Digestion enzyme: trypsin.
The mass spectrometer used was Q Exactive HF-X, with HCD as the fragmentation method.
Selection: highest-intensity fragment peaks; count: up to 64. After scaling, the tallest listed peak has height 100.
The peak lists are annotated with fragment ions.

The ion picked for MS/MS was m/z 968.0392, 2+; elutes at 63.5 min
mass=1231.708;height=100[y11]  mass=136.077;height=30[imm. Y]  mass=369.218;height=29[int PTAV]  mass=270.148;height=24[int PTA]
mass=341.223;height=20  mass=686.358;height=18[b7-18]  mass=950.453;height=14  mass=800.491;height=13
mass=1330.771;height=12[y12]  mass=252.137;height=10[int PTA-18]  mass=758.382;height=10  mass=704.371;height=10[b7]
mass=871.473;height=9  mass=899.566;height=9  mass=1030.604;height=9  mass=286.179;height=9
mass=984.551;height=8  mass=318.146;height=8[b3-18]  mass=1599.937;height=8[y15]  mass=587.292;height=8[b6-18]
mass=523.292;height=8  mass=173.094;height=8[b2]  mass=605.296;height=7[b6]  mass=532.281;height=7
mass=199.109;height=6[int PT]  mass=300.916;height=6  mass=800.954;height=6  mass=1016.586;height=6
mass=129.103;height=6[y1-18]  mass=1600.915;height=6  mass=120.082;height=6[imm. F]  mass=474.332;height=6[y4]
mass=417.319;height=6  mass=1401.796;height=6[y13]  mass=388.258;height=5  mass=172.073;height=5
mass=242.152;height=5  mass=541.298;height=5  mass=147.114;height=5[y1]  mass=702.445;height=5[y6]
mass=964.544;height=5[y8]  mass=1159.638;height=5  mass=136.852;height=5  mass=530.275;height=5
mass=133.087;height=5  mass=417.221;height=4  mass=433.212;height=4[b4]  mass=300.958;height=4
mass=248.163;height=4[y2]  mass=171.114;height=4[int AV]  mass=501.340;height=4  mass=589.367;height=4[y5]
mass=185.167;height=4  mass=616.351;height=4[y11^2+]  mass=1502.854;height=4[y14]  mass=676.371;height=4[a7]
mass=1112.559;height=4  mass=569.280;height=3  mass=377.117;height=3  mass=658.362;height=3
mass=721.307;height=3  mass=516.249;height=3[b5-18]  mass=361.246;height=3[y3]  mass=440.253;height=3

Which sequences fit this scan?
ATYPTAVPAVFDIDIITK
Chance of being right: 0.99

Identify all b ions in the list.
b2, b4, b6 and b7.